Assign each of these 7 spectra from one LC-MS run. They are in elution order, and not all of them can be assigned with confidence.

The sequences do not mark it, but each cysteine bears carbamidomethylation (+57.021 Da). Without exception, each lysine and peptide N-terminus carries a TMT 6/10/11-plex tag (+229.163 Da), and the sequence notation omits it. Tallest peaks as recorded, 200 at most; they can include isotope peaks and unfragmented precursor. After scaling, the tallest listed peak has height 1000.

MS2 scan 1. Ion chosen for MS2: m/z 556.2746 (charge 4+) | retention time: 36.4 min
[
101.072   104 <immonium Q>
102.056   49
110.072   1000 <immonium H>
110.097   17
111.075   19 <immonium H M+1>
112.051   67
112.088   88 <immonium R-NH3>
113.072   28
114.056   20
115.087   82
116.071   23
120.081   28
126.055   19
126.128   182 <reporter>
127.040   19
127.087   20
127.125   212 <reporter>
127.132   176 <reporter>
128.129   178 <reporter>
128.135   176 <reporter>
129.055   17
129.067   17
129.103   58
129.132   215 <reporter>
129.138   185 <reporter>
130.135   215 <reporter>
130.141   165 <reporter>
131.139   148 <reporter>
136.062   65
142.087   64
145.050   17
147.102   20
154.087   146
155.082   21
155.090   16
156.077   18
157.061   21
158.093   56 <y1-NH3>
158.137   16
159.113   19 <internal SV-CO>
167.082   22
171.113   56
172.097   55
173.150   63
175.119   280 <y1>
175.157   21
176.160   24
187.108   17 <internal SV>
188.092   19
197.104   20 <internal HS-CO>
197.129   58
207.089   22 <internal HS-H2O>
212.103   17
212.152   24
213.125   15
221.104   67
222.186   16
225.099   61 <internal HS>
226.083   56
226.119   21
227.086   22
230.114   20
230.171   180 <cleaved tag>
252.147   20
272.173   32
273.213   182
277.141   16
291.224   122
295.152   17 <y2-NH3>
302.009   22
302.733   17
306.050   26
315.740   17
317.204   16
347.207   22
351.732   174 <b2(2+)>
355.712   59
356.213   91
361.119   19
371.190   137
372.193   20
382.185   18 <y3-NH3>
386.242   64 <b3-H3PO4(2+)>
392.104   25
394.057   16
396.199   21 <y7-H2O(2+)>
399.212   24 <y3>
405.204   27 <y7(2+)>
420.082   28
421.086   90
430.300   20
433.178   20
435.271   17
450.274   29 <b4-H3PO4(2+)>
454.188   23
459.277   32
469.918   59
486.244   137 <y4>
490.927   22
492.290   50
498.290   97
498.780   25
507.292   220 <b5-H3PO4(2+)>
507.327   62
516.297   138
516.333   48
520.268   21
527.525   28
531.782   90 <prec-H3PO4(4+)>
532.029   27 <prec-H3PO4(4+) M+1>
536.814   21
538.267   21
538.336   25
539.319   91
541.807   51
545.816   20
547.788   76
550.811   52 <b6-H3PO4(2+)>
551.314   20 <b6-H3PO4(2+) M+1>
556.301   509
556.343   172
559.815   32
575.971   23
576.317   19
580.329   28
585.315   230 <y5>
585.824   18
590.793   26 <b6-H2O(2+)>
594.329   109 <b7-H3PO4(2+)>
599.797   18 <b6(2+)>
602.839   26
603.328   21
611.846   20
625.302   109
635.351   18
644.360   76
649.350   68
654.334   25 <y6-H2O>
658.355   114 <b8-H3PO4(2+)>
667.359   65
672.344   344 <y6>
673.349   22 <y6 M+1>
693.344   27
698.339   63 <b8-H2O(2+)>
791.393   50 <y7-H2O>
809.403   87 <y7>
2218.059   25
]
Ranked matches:
1. KDS[+79.9663]QNSSQHSVSSHR	0.70
2. KDSQNSS[+79.9663]QHSVSSHR	0.20
3. KDSQNS[+79.9663]SQHSVSSHR	0.10
These differ only in where the modification sits.
Species: Mus musculus; Measured neutral mass: 2221.069 Da

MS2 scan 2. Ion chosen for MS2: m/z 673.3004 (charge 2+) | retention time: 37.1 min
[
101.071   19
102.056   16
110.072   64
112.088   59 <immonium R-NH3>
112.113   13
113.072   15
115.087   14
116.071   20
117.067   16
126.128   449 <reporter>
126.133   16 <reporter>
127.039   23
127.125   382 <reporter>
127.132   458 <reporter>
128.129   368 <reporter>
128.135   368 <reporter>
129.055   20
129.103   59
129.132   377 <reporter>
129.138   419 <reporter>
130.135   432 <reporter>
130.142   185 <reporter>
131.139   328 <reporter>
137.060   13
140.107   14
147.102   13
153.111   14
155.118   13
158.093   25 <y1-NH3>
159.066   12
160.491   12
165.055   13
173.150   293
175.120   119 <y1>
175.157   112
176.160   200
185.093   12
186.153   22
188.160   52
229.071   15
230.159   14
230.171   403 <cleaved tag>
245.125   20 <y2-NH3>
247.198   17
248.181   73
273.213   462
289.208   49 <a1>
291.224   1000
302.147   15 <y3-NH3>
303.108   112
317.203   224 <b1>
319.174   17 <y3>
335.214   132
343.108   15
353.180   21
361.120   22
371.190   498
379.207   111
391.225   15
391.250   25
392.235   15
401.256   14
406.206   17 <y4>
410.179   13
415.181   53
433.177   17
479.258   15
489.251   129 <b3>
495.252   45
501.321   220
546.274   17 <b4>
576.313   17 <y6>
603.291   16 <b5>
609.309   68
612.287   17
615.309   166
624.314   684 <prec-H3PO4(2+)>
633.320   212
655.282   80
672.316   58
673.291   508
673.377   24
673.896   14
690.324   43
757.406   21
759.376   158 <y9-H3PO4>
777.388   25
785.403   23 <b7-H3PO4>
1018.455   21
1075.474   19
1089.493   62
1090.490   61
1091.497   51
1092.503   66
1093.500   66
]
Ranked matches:
1. SGDGGS[+79.9663]LGSGSR	0.95
PTMs: phosphorylation on S6; Elemental formula: C46[13C]4H86N16[15N]O24P; Explained intensity: 51%; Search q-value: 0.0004; Species: Mus musculus; Measured neutral mass: 1344.586 Da; Stretches of unproven order: G2-D3, L7-G8, G10-S11

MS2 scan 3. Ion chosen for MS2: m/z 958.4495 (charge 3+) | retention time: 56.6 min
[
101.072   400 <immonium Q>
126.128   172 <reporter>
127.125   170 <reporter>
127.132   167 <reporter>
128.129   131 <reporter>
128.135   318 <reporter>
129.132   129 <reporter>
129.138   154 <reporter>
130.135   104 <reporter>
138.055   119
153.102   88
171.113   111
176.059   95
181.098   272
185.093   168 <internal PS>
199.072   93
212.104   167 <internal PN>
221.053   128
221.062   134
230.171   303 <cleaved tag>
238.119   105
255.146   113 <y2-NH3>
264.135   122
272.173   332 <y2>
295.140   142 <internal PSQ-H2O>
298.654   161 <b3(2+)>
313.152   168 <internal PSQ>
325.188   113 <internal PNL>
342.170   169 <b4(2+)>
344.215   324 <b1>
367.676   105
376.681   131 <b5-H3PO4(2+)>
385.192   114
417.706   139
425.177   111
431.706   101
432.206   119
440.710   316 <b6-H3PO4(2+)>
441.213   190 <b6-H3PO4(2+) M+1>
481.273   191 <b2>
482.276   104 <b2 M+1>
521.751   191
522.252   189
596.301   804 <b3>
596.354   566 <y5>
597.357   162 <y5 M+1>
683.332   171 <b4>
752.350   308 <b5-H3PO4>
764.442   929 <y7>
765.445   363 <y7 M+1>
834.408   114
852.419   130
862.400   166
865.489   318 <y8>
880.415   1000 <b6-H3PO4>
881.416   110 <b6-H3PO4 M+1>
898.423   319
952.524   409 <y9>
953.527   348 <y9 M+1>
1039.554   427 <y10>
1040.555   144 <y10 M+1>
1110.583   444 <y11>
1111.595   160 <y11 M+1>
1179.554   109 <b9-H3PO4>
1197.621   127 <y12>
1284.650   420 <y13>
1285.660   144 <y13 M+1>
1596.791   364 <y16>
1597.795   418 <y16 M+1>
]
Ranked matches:
1. NHDSS[+79.9663]QPTTPSQSSASSTPAPNLPR	0.70
2. NHDSSQPTT[+79.9663]PSQSSASSTPAPNLPR	0.20
These differ only in where the modification sits.
Species: Mus musculus; Measured neutral mass: 2872.327 Da

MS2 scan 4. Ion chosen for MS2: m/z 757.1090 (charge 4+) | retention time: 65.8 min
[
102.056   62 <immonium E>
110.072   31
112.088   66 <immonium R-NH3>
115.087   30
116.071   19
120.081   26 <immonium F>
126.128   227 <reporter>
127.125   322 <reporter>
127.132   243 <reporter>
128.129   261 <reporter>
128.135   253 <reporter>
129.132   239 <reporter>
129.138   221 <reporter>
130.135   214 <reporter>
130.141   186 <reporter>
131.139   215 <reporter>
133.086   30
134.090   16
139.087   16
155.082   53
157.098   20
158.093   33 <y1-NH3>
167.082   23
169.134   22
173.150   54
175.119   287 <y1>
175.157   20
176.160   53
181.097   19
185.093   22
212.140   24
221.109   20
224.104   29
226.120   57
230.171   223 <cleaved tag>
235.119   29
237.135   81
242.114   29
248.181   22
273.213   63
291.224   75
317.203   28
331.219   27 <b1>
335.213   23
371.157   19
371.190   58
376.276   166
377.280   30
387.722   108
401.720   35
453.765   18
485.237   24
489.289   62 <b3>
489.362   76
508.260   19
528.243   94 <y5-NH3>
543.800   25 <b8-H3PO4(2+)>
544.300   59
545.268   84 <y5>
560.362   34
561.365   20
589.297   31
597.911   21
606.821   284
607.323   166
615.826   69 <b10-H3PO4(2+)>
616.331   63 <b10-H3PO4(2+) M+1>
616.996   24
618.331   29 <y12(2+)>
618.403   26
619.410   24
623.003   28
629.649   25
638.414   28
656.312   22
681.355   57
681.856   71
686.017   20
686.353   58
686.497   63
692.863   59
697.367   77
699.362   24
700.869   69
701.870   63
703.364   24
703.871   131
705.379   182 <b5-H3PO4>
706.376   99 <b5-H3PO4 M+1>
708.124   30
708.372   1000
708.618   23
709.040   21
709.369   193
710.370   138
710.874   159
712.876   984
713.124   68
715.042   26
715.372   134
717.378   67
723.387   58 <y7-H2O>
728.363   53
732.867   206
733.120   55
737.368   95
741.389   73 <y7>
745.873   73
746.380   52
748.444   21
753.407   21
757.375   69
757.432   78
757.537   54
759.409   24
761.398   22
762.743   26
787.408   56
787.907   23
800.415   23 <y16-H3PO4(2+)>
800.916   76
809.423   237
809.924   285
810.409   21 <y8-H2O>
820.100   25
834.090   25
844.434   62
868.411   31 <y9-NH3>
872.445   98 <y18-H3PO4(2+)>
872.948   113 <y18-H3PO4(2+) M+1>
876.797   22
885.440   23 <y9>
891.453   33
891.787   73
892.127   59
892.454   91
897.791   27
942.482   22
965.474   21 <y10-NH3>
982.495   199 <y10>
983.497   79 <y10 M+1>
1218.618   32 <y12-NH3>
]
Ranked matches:
1. TGTFS[+79.9663]PQRGSPTPS[+79.9663]PRPGSPVPGSER	0.50
2. TGTFS[+79.9663]PQRGS[+79.9663]PTPSPRPGSPVPGSER	0.20
3. TGTFS[+79.9663]PQRGSPT[+79.9663]PSPRPGSPVPGSER	0.10
These differ only in where the modification sits.
Species: Mus musculus; Measured neutral mass: 3024.407 Da

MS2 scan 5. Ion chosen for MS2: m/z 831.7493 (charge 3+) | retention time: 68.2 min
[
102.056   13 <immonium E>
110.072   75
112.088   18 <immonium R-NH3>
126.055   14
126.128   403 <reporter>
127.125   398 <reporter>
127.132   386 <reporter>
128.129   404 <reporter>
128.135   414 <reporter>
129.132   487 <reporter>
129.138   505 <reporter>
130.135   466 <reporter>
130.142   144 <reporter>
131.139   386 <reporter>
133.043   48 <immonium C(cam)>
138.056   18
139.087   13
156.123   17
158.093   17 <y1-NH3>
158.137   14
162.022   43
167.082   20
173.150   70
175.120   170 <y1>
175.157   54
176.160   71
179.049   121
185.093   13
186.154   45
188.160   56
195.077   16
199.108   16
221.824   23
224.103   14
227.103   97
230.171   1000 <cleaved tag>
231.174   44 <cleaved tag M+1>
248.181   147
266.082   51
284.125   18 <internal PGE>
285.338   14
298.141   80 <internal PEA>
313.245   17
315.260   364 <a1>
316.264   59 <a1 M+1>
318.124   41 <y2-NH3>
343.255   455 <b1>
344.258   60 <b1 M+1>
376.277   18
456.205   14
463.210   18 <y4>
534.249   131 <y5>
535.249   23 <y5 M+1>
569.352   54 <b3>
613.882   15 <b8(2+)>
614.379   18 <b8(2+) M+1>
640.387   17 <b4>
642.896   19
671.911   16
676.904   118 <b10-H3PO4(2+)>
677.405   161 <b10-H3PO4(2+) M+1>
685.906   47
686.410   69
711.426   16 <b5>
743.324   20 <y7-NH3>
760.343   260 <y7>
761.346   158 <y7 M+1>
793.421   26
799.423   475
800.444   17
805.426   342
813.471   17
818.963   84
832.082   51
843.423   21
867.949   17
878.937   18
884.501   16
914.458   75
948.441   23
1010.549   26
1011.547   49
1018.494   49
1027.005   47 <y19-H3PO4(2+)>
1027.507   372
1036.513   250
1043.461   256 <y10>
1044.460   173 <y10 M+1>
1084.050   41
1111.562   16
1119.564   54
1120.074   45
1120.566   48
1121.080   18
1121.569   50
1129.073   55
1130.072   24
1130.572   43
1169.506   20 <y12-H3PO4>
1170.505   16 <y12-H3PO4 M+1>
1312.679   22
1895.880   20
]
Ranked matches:
1. LPEAATGKGS[+79.9663]PGEPEAGACR	0.95
PTMs: phosphorylation on S10; Elemental formula: C96[13C]8H172N27[15N]2O37PS; Explained intensity: 69%; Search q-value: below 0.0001; Species: Mus musculus; Measured neutral mass: 2492.226 Da; Stretches of unproven order: P2-E3, T6-K8, G9-S10, P11-E13, P14-E15, G17-C19

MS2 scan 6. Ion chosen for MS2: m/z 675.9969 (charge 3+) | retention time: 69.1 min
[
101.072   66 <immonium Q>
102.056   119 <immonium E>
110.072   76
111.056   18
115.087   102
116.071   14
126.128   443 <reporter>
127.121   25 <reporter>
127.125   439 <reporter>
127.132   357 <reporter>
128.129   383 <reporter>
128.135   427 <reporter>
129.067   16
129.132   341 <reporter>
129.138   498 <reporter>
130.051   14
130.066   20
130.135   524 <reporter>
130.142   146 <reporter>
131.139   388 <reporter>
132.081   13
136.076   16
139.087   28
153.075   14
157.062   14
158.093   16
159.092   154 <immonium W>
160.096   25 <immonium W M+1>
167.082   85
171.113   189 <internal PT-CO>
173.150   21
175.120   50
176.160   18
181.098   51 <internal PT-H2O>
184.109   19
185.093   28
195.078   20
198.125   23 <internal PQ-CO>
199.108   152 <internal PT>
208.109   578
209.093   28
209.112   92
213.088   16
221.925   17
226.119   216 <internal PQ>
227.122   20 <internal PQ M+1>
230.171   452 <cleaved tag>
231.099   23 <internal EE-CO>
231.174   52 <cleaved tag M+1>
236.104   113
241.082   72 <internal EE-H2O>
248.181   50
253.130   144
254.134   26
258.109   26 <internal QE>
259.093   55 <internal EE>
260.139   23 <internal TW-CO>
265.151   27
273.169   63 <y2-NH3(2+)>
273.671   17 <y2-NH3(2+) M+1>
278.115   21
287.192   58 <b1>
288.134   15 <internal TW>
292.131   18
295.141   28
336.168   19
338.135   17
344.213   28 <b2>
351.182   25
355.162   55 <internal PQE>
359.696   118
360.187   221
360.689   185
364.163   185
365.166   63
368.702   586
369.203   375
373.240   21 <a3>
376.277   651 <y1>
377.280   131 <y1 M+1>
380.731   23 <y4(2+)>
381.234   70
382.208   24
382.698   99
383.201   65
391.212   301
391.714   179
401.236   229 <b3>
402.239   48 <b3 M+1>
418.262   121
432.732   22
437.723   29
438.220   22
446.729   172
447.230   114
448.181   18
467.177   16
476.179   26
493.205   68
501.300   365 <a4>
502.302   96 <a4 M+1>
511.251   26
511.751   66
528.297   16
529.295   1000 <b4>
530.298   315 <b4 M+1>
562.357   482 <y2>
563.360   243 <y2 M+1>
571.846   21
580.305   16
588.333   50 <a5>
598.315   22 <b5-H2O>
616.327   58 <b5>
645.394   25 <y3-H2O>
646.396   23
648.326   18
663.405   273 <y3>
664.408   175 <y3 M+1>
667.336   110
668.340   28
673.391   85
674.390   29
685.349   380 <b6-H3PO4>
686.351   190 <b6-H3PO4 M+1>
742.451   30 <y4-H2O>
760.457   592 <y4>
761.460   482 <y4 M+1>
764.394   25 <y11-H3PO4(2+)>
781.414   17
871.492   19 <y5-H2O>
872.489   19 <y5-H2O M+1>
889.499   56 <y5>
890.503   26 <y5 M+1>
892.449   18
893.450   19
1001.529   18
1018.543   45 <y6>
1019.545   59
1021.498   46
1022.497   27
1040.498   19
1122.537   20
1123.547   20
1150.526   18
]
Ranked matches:
1. GGGQSS[+79.9663]PQEEPTWK	0.99
PTMs: phosphorylation on S6; Elemental formula: C79[13C]8H135N20[15N]2O31P; Explained intensity: 68%; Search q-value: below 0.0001; Species: Mus musculus; Measured neutral mass: 2024.969 Da; Stretches of unproven order: S6-Q8

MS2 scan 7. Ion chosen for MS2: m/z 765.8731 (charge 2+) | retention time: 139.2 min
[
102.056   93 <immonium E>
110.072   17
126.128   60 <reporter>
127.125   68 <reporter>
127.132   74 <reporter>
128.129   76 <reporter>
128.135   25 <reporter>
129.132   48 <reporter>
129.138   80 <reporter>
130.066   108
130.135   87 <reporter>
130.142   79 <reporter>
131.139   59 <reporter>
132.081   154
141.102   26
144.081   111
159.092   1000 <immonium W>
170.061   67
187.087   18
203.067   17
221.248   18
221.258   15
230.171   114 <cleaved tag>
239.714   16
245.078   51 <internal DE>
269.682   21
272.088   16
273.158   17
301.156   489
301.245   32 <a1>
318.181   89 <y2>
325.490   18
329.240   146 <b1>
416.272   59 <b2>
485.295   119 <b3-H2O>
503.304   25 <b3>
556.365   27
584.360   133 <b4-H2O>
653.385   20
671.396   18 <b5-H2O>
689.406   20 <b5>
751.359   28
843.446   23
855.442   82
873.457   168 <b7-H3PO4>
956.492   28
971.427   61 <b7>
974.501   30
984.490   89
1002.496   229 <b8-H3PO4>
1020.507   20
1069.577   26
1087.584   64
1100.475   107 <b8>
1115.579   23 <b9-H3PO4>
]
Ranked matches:
1. VSSVSS[+79.9663]DEIWL	0.75
2. VSS[+79.9663]VSSDEIWL	0.15
3. VSSVS[+79.9663]SDEIWL	0.05
These differ only in where the modification sits.
Species: Mus musculus; Measured neutral mass: 1529.732 Da

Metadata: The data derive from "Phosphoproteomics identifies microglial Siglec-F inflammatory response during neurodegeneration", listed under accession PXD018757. This one is from Mus musculus. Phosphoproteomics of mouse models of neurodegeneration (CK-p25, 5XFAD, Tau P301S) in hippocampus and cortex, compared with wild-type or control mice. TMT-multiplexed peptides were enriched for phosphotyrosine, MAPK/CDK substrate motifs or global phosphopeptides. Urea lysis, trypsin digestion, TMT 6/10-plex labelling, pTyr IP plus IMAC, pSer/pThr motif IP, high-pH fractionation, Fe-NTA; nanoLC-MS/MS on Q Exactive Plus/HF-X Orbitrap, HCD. Recorded for this sample: method: TMT labelled, phosphopeptide enrichment, LC-MS/MS. The protein sample was treated with trypsin for digestion. Fragmentation: HCD.